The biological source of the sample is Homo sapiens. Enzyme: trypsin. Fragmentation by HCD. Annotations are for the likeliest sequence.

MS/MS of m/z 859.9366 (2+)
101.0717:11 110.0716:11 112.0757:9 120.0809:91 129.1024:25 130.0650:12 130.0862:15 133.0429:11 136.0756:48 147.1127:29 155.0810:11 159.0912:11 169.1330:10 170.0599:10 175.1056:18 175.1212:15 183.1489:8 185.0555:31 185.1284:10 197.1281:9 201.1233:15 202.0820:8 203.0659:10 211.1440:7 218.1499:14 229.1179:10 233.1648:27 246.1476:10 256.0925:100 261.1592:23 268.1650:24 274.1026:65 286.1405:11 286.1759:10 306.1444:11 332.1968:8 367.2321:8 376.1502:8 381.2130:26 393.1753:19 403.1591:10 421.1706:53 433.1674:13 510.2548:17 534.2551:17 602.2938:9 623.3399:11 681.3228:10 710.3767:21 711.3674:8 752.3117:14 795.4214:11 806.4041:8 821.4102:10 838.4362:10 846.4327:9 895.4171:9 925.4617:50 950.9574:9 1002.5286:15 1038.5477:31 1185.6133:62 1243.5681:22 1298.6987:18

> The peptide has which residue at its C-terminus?
Lysine (K).

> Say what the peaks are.
  147.1127 y1 +K
  218.1499 y2 +A
  381.2130 y3 +Y
  510.2548 y4 +E
  623.3399 y5 +L
  710.3767 y6 +S
  838.4362 y7 +Q
  925.4617 y8 +S
  1038.5477 y9 +L
  1185.6133 y10 +F
  1298.6987 y11 +I
  203.0659 b2 +DS
  274.1026 b3 +A
  421.1706 b4 +F
  534.2551 b5 +I
  681.3228 b6 +F
  129.1024 y1-H2O
  130.0862 y1-NH3
  201.1233 y2-NH3
  821.4102 y7-NH3
  185.0555 b2-H2O
  256.0925 b3-H2O
  403.1591 b4-H2O
  393.1753 a4
  233.1648 int(FI-CO)
  261.1592 int(FI)
  306.1444 int(SAF)
  332.1968 int(AFI)
  101.0717 immonium Q
  120.0809 immonium F
  136.0756 immonium Y

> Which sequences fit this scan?
  DSAFIFLSQSLEYAK	99%

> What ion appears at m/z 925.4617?
Peak m/z 925.4617 -> y8: the last 8 residues (SQSLEYAK), charge 1+.

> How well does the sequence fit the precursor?
Computed m/z 859.9354, giving +1.4 ppm error.

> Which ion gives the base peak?
At m/z 256.0925 the ion is b3-H2O, which denotes the first 3 residues (DSA), charge 1+ after loss of water.